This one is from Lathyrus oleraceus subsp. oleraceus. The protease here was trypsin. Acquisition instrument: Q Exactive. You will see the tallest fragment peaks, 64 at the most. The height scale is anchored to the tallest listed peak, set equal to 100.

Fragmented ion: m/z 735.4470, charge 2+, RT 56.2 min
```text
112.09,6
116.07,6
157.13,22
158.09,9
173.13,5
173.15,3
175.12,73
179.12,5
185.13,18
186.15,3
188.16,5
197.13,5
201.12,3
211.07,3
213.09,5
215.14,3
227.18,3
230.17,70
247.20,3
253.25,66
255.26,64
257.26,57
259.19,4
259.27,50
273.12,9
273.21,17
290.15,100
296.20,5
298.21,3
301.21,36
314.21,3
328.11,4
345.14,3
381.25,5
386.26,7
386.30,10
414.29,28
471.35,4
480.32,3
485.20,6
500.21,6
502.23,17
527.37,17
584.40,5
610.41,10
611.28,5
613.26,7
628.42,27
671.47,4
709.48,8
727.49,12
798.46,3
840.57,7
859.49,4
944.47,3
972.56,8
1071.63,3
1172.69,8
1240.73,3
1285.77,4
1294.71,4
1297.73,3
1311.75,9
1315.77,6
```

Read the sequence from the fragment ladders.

Neutral precursor mass: 1468.879 Da, from m/z 735.4470 at charge 2+.

Beginning at water plus a proton (19.018), read the y ions from the C-terminus:
y1 175.12: +156.10 = R
y2 290.15: +115.03 = D
y4 502.23: +212.08 = a mass that would fit D + P
y5 859.49: +357.26 = K(+229.16)
y6 972.56: +113.07 = L/I
y7 1071.63: +99.07 = V
y8 1172.69: +101.06 = T
y9 1285.77: +113.08 = L/I
Delta mass, final y ion to intact peptide (MH+): 184.12 = a mass that would fit A + L/I

b series | from N-terminus | start H+ (1.007):
b2 185.13: +184.12 = a mass that would fit A + L/I
b3 298.21: +113.08 = L/I

What the steps support is {184.12}LTVLK[TMT6plex]{212.08}DR; they leave the rest open. L is written for L/I.

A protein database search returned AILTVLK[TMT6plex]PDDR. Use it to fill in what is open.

- AI: calculated 184.121, observed 184.12
- PD: calculated 212.080, observed 212.08
Total: 1468.882 Da calculated, 1468.879 Da from the precursor.

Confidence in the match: confident
Matched peaks: y1 (175.12); y2 (290.15); y4 (502.23); y5 (859.49); y6 (972.56); y7 (1071.63); y8 (1172.69); y9 (1285.77); b2 (185.13); b3 (298.21); y1-NH3 (158.09); y2-NH3 (273.12); y4-NH3 (485.20); b4-H2O (381.25); b5-H2O (480.32); a2 (157.13); LTV-H2O internal (296.20); LTV internal (314.21); PDD internal (328.11); TVLK[TMT6plex] internal (671.47); R-NH3 immonium (112.09); tag ion (230.17)